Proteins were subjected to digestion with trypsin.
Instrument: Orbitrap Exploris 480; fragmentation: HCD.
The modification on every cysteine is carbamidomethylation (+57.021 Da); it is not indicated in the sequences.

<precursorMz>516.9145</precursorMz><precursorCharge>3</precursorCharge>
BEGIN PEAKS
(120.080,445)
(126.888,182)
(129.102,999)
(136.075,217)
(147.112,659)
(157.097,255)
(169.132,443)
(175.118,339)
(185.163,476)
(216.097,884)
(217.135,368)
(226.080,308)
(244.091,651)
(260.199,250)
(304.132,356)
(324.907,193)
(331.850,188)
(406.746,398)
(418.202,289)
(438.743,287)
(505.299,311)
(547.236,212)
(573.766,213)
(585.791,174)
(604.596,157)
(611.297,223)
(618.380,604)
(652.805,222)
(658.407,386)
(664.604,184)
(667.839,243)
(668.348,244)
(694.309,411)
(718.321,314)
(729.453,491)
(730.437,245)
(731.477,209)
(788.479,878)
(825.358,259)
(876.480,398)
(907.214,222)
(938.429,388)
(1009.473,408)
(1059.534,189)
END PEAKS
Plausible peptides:
1. IMTGHALMFEQDR: 0.99
Modifications: none | Precursor mass error: -0.5 ppm | Cleavages seen: 10 of 12 | Measured neutral mass: 1547.722 Da | Order not shown by the fragments: T3-G4, Q11-D12
Identified fragments: 120.080 -> imm. F, 175.118 -> y1, 217.135 -> a2, 418.202 -> y3, 547.236 -> y4, 573.766 -> y9 2+, 611.297 -> b6, 652.805 -> y11 2+, 694.309 -> y5, 718.321 -> y12 2+, 825.358 -> y6, 938.429 -> y7, 1009.473 -> y8